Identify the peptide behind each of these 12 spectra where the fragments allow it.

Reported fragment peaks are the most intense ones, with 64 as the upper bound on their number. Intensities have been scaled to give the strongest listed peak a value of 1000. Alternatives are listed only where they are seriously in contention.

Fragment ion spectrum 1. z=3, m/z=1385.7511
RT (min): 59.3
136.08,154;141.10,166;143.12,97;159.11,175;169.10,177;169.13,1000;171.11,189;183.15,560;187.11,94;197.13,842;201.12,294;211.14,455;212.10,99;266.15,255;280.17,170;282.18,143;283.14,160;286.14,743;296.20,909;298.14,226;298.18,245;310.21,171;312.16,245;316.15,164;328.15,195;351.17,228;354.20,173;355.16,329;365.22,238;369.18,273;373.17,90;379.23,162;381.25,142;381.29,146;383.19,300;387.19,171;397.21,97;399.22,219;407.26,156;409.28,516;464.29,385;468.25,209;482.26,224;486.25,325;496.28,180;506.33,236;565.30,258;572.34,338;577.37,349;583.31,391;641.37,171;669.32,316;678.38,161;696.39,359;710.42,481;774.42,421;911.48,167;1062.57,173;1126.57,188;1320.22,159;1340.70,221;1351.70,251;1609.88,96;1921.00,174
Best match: VADLSPIPVVLYSVPANTGLDLPVDAVVTLSQHPNIVGM[Oxidation]K (confidence 0.90)
Elemental formula: C188H308N46O57S | Monoisotopic mass: 4154.2337 Da | Taxon: Homo sapiens | Observed mass: 4154.231 Da
Fragment matches: imm. Y at 136.08, a2 at 143.12, b2 at 171.11, int LSP-18 at 280.17, int PAN at 283.14, b3 at 286.14, int PVV at 296.20, int DLS-18 at 298.14, int LSP at 298.18, int IPV at 310.21, int PVD at 312.16, int DLS at 316.15, y3 at 351.17, int PVDA at 383.19, int ADLS at 387.19, b4 at 399.22, int PIPV at 407.26, int IPVV at 409.28, b5-18 at 468.25, int PVDAV at 482.26, b5 at 486.25, int PIPVV at 506.33, b6-18 at 565.30, int PVVLY at 572.34, b6 at 583.31, b7-18 at 678.38, b7 at 696.39, y7-64 at 710.42, y7 at 774.42, y8 at 911.48, y10-64 at 1062.57, y10 at 1126.57, y12 at 1340.70, y26^2+ at 1351.70, y15 at 1609.88

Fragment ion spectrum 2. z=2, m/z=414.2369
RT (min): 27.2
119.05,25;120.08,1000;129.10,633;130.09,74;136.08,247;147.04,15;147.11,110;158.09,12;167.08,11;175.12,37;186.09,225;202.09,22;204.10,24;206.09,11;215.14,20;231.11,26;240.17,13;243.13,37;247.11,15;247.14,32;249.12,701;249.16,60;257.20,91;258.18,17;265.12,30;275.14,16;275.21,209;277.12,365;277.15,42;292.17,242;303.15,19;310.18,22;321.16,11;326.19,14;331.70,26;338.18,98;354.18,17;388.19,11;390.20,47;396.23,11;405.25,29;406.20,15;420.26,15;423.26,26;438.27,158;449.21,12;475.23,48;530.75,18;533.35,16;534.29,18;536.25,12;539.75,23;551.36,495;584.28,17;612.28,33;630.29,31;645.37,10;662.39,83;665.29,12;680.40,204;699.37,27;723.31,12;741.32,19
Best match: FELYKK (confidence 0.99)
Elemental formula: C41H62N8O10 | Monoisotopic mass: 826.4589 Da | Taxon: Homo sapiens | Observed mass: 826.459 Da
Fragment matches: imm. F at 120.08, y1-18 at 129.10, y1-17 at 130.09, imm. Y at 136.08, y1 at 147.11, int EL-28 at 215.14, int EL at 243.13, a2 at 249.12, int LY-28 at 249.16, y2-18 at 257.20, y2-17 at 258.18, y2 at 275.21, b2 at 277.12, int LY at 277.15, int YK at 292.17, y5-18^2+ at 331.70, int ELY-18 at 388.19, b3 at 390.20, int LYK at 405.25, int ELY at 406.20, y3-18 at 420.26, y3 at 438.27, y4-18 at 533.35, y4 at 551.36, y5-18 at 662.39, y5 at 680.40

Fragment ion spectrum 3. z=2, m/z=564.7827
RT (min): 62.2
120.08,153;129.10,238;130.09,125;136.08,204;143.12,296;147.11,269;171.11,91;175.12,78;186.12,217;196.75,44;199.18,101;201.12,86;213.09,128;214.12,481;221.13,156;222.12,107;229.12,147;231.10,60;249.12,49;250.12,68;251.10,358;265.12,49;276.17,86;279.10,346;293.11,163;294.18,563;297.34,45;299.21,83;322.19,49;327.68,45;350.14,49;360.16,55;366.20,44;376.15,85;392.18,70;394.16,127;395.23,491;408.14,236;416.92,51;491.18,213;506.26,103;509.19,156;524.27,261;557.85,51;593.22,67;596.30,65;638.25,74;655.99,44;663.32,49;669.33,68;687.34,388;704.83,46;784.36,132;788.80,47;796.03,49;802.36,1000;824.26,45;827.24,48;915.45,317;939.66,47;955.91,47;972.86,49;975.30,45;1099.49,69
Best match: [Carbamyl]-GLIDYETFK (confidence 0.99)
Elemental formula: C52H77N11O17 | Monoisotopic mass: 1127.5499 Da | Taxon: Homo sapiens | Observed mass: 1127.551 Da
Fragment matches: imm. F at 120.08, y1-18 at 129.10, y1-17 at 130.09, imm. Y at 136.08, y1 at 147.11, a2 at 186.12, int ID-28 at 201.12, int ET-18 at 213.09, b2 at 214.12, int TF-28 at 221.13, int ID at 229.12, int ET at 231.10, int TF at 249.12, int DY-28 at 251.10, int YE-28 at 265.12, y2-18 at 276.17, int DY at 279.10, int YE at 293.11, y2 at 294.18, a3 at 299.21, int YET-18 at 376.15, int IDY at 392.18, int YET at 394.16, y3 at 395.23, int DYE at 408.14, y4-18 at 506.26, int DYET at 509.19, y4 at 524.27, y5-18 at 669.33, y5 at 687.34, y6-18 at 784.36, y6 at 802.36, y7 at 915.45

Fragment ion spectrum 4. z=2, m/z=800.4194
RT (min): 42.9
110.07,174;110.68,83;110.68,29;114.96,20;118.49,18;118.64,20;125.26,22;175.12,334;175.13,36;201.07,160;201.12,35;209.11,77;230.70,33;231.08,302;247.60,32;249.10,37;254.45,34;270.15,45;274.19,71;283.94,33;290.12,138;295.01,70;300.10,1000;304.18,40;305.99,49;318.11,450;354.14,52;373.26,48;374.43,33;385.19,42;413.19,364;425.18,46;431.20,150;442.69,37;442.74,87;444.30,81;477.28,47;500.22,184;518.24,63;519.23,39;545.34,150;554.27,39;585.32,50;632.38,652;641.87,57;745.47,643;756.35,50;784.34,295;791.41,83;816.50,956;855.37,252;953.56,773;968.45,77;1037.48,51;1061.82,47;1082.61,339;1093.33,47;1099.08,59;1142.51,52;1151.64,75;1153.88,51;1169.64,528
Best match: [Acetyl]-GMSLSEHALSTAVVR (confidence 0.99)
Elemental formula: C67H114N20O23S | Monoisotopic mass: 1598.8086 Da | Taxon: Homo sapiens | Observed mass: 1598.824 Da
Fragment matches: imm. H at 110.07, y1 at 175.12, int SL at 201.12, int HA at 209.11, b2 at 231.08, y2 at 274.19, a3 at 290.12, b3-18 at 300.10, b3 at 318.11, int SEH at 354.14, y3 at 373.26, b4-18 at 413.19, int SEHA at 425.18, b4 at 431.20, y4 at 444.30, y9^2+ at 477.28, b5-18 at 500.22, b5 at 518.24, y5 at 545.34, y11^2+ at 585.32, y6 at 632.38, y12^2+ at 641.87, y7 at 745.47, a7 at 756.35, b7 at 784.34, prec-18^2+ at 791.41, y8 at 816.50, b8 at 855.37, y9 at 953.56, b9 at 968.45, b10-18 at 1037.48, y10 at 1082.61, y11-18 at 1151.64, y11 at 1169.64

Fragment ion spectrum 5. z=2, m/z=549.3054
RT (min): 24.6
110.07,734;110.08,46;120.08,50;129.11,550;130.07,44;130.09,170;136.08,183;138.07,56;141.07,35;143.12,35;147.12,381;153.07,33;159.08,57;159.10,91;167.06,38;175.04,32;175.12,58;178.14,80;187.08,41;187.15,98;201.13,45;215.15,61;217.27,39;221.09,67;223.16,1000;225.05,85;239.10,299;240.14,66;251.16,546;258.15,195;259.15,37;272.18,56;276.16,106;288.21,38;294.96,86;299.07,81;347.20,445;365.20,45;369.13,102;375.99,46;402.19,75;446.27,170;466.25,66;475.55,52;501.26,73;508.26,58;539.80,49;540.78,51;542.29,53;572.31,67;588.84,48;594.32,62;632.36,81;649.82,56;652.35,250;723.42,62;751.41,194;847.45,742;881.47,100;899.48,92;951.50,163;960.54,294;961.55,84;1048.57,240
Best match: HLEENKISK (confidence 0.65); or other (confidence 0.35)
Observed mass: 1096.596 Da
Fragment matches: prec-17^2+ at 540.78, y7 at 847.45, b8 at 951.50, y8 at 960.54

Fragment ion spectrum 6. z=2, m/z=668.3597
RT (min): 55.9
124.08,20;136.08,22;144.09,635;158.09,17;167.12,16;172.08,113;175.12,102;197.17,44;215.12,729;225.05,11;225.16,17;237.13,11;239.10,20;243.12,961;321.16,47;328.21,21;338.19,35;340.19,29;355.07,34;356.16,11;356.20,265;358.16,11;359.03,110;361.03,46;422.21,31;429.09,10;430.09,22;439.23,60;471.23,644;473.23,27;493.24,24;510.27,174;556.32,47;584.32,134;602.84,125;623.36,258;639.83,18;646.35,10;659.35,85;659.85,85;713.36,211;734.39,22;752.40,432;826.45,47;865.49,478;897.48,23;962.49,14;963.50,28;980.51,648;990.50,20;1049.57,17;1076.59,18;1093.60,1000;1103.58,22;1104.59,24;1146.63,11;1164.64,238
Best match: [Acetyl]-LSLDIEIATYR (confidence 0.90)
Elemental formula: C60H98N14O20 | Monoisotopic mass: 1334.7082 Da | Taxon: Homo sapiens | Observed mass: 1334.705 Da
Fragment matches: imm. Y at 136.08, y1-17 at 158.09, y1 at 175.12, y2-17 at 321.16, y2 at 338.19, int DIE at 358.16, y3-17 at 422.21, y3 at 439.23, y4-17 at 493.24, y4 at 510.27, y5 at 623.36, prec-17^2+ at 659.85, y6-18 at 734.39, y6 at 752.40, y7 at 865.49, y8-17 at 963.50, y8 at 980.51, y9 at 1093.60

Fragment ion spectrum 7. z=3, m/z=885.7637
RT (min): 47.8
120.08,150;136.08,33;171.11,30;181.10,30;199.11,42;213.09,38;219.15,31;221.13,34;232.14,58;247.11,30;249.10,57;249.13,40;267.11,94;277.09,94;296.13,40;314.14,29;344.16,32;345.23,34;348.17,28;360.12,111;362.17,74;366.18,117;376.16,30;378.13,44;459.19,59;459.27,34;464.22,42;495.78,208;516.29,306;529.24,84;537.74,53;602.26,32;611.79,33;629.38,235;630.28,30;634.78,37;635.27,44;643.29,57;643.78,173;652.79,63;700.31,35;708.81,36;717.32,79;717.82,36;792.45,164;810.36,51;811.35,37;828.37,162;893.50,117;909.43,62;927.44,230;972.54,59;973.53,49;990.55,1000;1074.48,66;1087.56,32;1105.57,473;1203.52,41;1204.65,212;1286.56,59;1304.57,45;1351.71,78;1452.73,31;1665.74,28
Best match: EHVYNGQVM[Oxidation]ETFVDPTYIGNIGR (confidence 0.99)
Elemental formula: C117H175N31O38S | Monoisotopic mass: 2654.2435 Da | Taxon: Homo sapiens | Observed mass: 2654.269 Da
Fragment matches: imm. F at 120.08, imm. Y at 136.08, int IG at 171.11, int PT-18 at 181.10, int PT at 199.11, int DP at 213.09, int TF-28 at 221.13, y2 at 232.14, int VM[Oxidation] at 247.11, b2-18 at 249.10, int TF at 249.13, b2 at 267.11, int M[Oxidation]E at 277.09, int DPT-18 at 296.13, int DPT at 314.14, y3 at 345.23, b3-18 at 348.17, int M[Oxidation]ET-18 at 360.12, int FVD at 362.17, b3 at 366.18, int VM[Oxidation]E at 376.16, int M[Oxidation]ET at 378.13, y4 at 459.27, b8^2+ at 464.22, y9^2+ at 495.78, y5 at 516.29, b9^2+ at 537.74, b10^2+ at 602.26, y6 at 629.38, b5 at 643.29, b11-18^2+ at 643.78, b11^2+ at 652.79, b6 at 700.31, b12-18^2+ at 717.32, b12-17^2+ at 717.82, y7 at 792.45, b7-18 at 810.36, b7 at 828.37, y8 at 893.50, b8-18 at 909.43, b8 at 927.44, y9-18 at 972.54, y9 at 990.55, b9 at 1074.48, y10-18 at 1087.56, y10 at 1105.57, b10 at 1203.52, y11 at 1204.65, b11-18 at 1286.56, b11 at 1304.57, y12 at 1351.71, b14 at 1665.74

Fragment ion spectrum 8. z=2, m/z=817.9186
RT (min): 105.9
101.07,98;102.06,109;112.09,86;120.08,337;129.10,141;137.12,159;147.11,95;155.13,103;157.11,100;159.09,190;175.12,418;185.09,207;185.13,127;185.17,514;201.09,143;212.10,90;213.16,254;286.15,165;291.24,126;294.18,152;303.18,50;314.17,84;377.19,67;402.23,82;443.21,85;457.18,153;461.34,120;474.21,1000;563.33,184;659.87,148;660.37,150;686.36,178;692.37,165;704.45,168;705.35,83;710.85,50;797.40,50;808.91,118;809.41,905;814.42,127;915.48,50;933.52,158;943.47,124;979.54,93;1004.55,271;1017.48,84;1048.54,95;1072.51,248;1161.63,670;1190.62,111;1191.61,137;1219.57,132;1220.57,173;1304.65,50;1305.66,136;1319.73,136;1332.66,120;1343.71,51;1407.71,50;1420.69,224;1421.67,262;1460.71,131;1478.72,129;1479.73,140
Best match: RAMDLVQEEFLQR (confidence 0.99)
Elemental formula: C70H115N21O22S | Monoisotopic mass: 1633.8246 Da | Taxon: Homo sapiens | Observed mass: 1633.823 Da
Fragment matches: imm. Q at 101.07, imm. E at 102.06, imm. R-17 at 112.09, imm. F at 120.08, y1-18 at 157.11, y1 at 175.12, int LV-28 at 185.17, int LV at 213.16, y2-17 at 286.15, y2 at 303.18, b4-17 at 457.18, b4 at 474.21, y4 at 563.33, b6 at 686.36, y5 at 692.37, b7-17 at 797.40, prec-18^2+ at 808.91, prec-17^2+ at 809.41, b7 at 814.42, b8 at 943.47, y8 at 1048.54, b9 at 1072.51, y9 at 1161.63, b10 at 1219.57, b10 iso1 at 1220.57, b11 at 1332.66, y11 at 1407.71, b12 at 1460.71, y12 at 1478.72, y12 iso1 at 1479.73

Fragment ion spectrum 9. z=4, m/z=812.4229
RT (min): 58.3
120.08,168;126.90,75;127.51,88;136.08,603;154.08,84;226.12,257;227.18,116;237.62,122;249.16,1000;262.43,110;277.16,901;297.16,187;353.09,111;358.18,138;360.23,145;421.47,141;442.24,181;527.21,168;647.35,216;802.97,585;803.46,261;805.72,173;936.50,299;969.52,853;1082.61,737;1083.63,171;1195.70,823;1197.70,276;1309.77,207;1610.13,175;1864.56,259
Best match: YLVTFSPLM[Oxidation]DTQDDPQAIIIWDILTGHK (confidence 0.60); or other (confidence 0.40)
Observed mass: 3245.662 Da
Fragment matches: imm. F at 120.08, imm. Y at 136.08, int PQ at 226.12, int II at 227.18, a2 at 249.16, b2 at 277.16, int PQA at 297.16, int PLM[Oxidation] at 358.18, y4 at 442.24, y14^2+ at 802.97, y8 at 969.52, y9 at 1082.61, y10 at 1195.70

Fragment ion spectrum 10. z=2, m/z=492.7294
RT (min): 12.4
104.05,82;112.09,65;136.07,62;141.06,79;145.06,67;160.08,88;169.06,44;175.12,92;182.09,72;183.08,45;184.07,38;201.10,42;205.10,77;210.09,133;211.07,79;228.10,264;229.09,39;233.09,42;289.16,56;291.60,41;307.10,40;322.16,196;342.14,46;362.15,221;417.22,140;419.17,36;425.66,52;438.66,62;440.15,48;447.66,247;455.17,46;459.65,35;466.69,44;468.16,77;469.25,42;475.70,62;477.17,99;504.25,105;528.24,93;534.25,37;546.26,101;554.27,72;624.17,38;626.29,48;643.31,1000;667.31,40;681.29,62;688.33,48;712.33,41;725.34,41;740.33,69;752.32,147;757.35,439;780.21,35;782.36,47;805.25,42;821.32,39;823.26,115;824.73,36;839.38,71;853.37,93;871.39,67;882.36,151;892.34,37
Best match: [Acetyl]-ANNPEQNR (confidence 0.99)
Elemental formula: C38H61N15O16 | Monoisotopic mass: 983.4421 Da | Taxon: Homo sapiens | Observed mass: 983.444 Da
Fragment matches: imm. R-17 at 112.09, y1 at 175.12, int NN-28 at 201.10, b2-18 at 210.09, b2-17 at 211.07, b2 at 228.10, int NN at 229.09, y2 at 289.16, y5^2+ at 322.16, b3 at 342.14, y3 at 417.22, y4 at 546.26, y5-17 at 626.29, y5 at 643.31, y6-17 at 740.33, y6 at 757.35, y7 at 871.39

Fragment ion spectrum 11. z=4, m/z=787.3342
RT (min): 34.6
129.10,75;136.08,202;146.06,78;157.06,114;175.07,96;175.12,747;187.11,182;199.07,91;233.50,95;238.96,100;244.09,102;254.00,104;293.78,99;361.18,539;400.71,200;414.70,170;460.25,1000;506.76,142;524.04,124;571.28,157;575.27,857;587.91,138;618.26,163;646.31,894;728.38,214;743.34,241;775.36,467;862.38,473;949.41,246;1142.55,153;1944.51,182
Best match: DVEHHPLLAENDNYDSSSSSSSEADVADR (confidence 0.90)
Elemental formula: C127H192N38O56 | Monoisotopic mass: 3145.3344 Da | Taxon: Homo sapiens | Observed mass: 3145.308 Da
Fragment matches: imm. Y at 136.08, int SS-18 at 157.06, int SS at 175.07, y1 at 175.12, a2 at 187.11, int EN at 244.09, y3 at 361.18, b7^2+ at 414.70, y4 at 460.25, b9^2+ at 506.76, b10^2+ at 571.28, y5 at 575.27, b5 at 618.26, y6 at 646.31, y7 at 775.36, y8 at 862.38, y9 at 949.41

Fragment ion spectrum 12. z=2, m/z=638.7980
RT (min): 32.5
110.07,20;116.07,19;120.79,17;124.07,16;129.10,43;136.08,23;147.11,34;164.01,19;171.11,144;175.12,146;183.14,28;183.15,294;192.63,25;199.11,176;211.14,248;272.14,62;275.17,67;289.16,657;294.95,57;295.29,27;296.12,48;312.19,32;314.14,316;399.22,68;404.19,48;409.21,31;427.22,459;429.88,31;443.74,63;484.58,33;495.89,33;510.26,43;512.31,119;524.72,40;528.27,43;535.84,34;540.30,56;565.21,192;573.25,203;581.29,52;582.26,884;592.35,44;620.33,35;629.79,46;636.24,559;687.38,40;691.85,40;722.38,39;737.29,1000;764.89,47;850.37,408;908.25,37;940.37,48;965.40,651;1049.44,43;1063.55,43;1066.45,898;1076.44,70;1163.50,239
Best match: LPTDLTAC[Carbamidomethyl]DN[Deamidated]R (confidence 0.99)
Elemental formula: C51H85N15O21S | Monoisotopic mass: 1275.5765 Da | Taxon: Homo sapiens | Observed mass: 1275.581 Da
Fragment matches: int PT-28 at 171.11, y1 at 175.12, a2 at 183.15, int PT at 199.11, b2 at 211.14, y2-18 at 272.14, int PTD-18 at 296.12, b3 at 312.19, int PTD at 314.14, a4 at 399.22, b4-18 at 409.21, b4 at 427.22, a5 at 512.31, y9-18^2+ at 524.72, int PTDLT at 528.27, b5 at 540.30, y4 at 565.21, y10-18^2+ at 573.25, y10^2+ at 582.26, prec-18^2+ at 629.79, y5 at 636.24, y6 at 737.29, y7 at 850.37, y8 at 965.40, y9 at 1066.45, y10 at 1163.50

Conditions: Organism: Homo sapiens. The protease used was trypsin. Fragmented by HCD.